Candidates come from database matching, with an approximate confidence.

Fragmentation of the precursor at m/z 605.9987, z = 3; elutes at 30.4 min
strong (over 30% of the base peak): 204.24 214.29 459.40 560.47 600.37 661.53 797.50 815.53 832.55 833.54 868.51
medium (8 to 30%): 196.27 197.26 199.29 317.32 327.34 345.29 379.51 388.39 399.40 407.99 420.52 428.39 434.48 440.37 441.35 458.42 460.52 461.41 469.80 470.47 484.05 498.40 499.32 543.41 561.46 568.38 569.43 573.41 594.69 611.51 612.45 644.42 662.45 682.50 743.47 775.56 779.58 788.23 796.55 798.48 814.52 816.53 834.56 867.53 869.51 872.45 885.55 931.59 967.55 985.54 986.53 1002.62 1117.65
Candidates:
1. QITDKLDAVGNTTAAIGK	almost certain, 99%
Calculated monoisotopic mass: 1814.9738 Da
Intensity explained: 65%
Backbone bonds with an ion: 13 of 17
Neutral mass: 1814.974 Da
Order taken from the database: Q1-I2, T3-D4, K5-L6, G17-K18
Fragment ions:
  832.55 y9
  600.37 precursor-H2O+++
  868.51 b8-NH3
  833.54 y9 isotope
  560.47 y6
  661.53 y7
  204.24 y2
  214.29 a2
  459.40 y5
  797.50 b7-NH3
  788.23 y16++
  388.39 y4
  775.56 y8
  644.42 y7-NH3
  317.32 y3
  869.51 b8-NH3 isotope
  814.52 b7
  440.37 b4-H2O
  798.48 b7-NH3 isotope
  662.45 y7 isotope
  931.59 y10
  561.46 y6 isotope
  796.55 b7-H2O
  458.42 b4
  885.55 b8
  460.52 y5 isotope
  1117.65 y12
  407.99 b7++ or y9-H2O++
  484.05 b9-H2O++
  682.50 b6-NH3
  569.43 b5-NH3 or b11-H2O++
  867.53 b8-H2O
  1002.62 y11
  543.41 y6-NH3
  568.38 b5-H2O

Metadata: The sample: organism: enrichment culture (Acetobacterium wieringae and Comamonas sp.); material: cells; medium: H2/bicarbonate minimal medium; treatment: no isoprene; time: 10 days. Enzyme used for proteolysis: trypsin. Spectra from Orbitrap Fusion Lumos, fragmentation method HCD. Fragment m/z values are accurate only to about 0.5.